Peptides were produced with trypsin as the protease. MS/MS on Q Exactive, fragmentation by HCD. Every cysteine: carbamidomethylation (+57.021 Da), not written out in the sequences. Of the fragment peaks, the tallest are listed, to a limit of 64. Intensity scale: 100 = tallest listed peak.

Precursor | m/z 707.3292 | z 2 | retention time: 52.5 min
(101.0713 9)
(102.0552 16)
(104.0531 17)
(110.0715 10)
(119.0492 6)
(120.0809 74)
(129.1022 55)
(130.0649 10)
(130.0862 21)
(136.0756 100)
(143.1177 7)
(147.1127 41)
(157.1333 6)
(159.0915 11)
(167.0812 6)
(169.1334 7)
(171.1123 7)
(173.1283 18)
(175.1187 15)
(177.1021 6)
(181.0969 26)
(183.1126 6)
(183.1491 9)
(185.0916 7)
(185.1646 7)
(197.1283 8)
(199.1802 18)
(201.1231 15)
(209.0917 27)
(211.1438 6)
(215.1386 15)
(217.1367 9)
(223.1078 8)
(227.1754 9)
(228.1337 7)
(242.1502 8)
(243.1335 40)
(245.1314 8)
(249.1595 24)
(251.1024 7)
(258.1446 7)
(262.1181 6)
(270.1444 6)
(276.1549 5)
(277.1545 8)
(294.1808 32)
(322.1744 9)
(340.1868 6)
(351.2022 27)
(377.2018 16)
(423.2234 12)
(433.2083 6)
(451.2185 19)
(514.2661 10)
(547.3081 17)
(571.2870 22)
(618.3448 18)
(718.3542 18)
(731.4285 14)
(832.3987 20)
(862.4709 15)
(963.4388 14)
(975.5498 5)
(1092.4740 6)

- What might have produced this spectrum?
  [-17.0265]-QPIEMNFGYGFK, near certain, 99%

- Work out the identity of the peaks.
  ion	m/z
Q immonium	101.0713
E immonium	102.0552
M immonium	104.0531
F immonium	120.0809
y1-H2O	129.1022
y1-NH3	130.0862
Y immonium	136.0756
y1	147.1127
a2	181.0969
PI-CO internal	183.1491
b2	209.0917
PI internal	211.1438
IE-CO internal	215.1386
IE internal	243.1335
NF internal	262.1181
y2-NH3	277.1545
y2	294.1808
b3	322.1744
PIE internal	340.1868
y3	351.2022
a4	423.2234
b4-H2O	433.2083
b4	451.2185
y4	514.2661
y5	571.2870
y6	718.3542
y7	832.3987
y8	963.4388
y9	1092.4740

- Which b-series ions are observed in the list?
  b2, b3 and b4.

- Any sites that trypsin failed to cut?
  Missed sites: 0.

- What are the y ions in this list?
  y1, y2, y3, y4, y5, y6, y7, y8 and y9.

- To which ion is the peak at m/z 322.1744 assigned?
  m/z: 322.1744 | Ion: b3 | Description: the first 3 residues (QPI), charge 1+